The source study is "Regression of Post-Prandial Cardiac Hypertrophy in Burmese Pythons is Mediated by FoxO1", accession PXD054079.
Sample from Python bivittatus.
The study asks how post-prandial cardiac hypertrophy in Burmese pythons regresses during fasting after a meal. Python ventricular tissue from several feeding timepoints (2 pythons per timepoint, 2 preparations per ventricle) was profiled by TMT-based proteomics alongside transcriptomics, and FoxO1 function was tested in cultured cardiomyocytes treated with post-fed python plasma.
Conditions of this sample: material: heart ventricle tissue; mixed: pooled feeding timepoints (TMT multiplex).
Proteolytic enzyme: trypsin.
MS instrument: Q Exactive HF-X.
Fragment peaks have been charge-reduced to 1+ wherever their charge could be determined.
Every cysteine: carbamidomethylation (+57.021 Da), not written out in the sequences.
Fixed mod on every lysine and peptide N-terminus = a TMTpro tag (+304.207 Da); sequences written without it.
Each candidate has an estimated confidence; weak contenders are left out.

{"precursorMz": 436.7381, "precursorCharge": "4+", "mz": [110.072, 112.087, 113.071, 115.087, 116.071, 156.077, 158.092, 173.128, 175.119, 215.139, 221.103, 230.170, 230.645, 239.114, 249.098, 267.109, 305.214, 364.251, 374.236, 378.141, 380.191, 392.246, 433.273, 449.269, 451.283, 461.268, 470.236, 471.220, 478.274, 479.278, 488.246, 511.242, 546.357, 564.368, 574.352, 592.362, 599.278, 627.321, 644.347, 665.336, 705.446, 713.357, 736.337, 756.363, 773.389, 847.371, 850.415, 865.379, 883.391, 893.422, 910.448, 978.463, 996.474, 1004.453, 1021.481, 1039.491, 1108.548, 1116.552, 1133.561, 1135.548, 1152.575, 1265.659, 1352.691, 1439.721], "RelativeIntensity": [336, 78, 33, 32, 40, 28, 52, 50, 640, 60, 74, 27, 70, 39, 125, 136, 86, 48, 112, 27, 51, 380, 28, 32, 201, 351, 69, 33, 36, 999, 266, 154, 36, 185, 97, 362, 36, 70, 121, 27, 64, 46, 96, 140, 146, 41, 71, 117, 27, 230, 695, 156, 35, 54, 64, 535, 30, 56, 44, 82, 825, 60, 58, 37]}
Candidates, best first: {"SSILEHERPTDR": "99%"}
Mods: only the fixed ones
Formula: C67[13C]7H123N21[15N]2O25
Explained intensity: 83%
Backbone bonds with an ion: 9 of 11
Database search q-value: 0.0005
Species: Python bivittatus
Residues the ladder does not order: P9-D11
Assignments: 175.119 [y1 +R] | 488.246 [y4 +PTD] | 644.347 [y5 +R] | 773.389 [y6 +E] | 910.448 [y7 +H] | 1039.491 [y8 +E] | 1152.575 [y9 +L] | 1265.659 [y10 +I] | 1352.691 [y11 +S] | 392.246 [b1 +S] | 479.278 [b2 +S] | 592.362 [b3 +I] | 705.446 [b4 +L] | 158.092 [y1-NH3] | 470.236 [y4-H2O] | 471.220 [y4-NH3] | 627.321 [y5-NH3] | 756.363 [y6-NH3] | 893.422 [y7-NH3] | 1021.481 [y8-H2O] | 511.242 [y8-H2O^2] | 1135.548 [y9-NH3] | 461.268 [b2-H2O] | 574.352 [b3-H2O] | 364.251 [a1] | 451.283 [a2] | 564.368 [a3] | 239.114 [EH-CO internal] | 249.098 [EH-H2O internal] | 267.109 [EH internal] | 380.191 [LEH internal] | 110.072 [immonium H] | 112.087 [immonium R-NH3] | 305.214 [tag ion]